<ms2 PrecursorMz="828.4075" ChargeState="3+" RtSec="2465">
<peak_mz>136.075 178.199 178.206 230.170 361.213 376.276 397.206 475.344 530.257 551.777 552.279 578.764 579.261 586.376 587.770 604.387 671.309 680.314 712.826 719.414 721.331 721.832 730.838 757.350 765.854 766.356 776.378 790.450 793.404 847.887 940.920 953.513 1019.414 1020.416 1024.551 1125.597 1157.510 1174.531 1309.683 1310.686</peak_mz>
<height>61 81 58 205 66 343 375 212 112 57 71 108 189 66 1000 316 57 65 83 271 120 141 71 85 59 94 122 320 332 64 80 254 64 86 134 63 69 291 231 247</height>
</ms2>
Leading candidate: (tmt)-YREDHEDPSTAYADEVK(tmt)
Reliability: 99%
PTMs: a TMT 6/10/11-plex tag on the N-terminus and a TMT 6/10/11-plex tag on K17
Molecular formula: C102[13C]8H165N25[15N]2O38
Calculated monoisotopic mass: 2482.2018 Da
Precursor error: -0.5 ppm
Share of listed intensity explained: 85%
Backbone bonds with an ion: 11 of 16
Peak labels: y1 376.276; y2 475.344; y3 604.387; y4 719.414; y5 790.450; y6 953.513; y7 1024.551; y8 1125.597; y10 1309.683; b4 793.404; b4(2+) 397.206; b6(2+) 530.257; b7 1174.531; b7(2+) 587.770; b11(2+) 765.854; y3-H2O 586.376; b4-NH3 776.378; b7-NH3 1157.510; b7-H2O(2+) 578.764; b7-NH3(2+) 579.261; b10-H2O(2+) 721.331; immonium Y 136.075; tag ion 230.170; b10-H2O(2+) isotope 721.832; b11(2+) isotope 766.356; y10 isotope 1310.686

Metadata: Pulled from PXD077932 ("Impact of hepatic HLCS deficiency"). The sample material stems from Mus musculus. Recorded for this sample: run type: fraction series; material: liver; genotype: Hlcs floxed; time: 24 h fasted; tmt mix: eGFP-injected control and iCre-injected Hlcs liver knockout; fraction: 10. Proteolysis: trypsin. Mass spectrometer: Orbitrap Fusion Lumos. Fragmentation method: HCD.